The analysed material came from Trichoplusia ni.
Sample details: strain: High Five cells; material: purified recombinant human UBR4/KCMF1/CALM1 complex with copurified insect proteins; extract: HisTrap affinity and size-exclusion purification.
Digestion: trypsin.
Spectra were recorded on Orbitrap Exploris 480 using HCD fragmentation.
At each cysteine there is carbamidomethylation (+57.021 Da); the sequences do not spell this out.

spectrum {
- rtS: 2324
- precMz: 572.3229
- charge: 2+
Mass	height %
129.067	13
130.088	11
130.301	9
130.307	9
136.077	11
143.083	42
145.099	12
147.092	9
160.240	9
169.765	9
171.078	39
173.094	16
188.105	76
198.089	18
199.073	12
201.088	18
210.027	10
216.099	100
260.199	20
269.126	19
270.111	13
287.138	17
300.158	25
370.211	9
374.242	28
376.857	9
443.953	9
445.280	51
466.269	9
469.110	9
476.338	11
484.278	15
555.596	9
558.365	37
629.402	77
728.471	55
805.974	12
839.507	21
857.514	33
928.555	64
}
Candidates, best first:
- NTAEVALANLK	99%
PTMs: none
Molecular formula: C49H86N14O17
Theoretical neutral mass: 1142.6295 Da
Bond coverage: 8 of 10
Protein match: Protein bicaudal D isoform X2 (LOC113503376, A0A7E5WJX7)
Protein positions: 617-627
Residues whose order the peaks leave open: N1-T2, L10-K11
Ion assignments: 260.199 [y2 +LK]; 374.242 [y3 +N]; 445.280 [y4 +A]; 558.365 [y5 +L]; 629.402 [y6 +A]; 728.471 [y7 +V]; 857.514 [y8 +E]; 928.555 [y9 +A]; 216.099 [b2 +NT]; 287.138 [b3 +A]; 130.088 [y1-NH3]; 839.507 [y8-H2O]; 198.089 [b2-H2O]; 199.073 [b2-NH3]; 269.126 [b3-H2O]; 270.111 [b3-NH3]; 188.105 [a2]; 145.099 [internal-TA-CO]; 173.094 [internal-TA]; 201.088 [internal-AE]; 300.158 [internal-AEV]; 370.211 [internal-ALAN]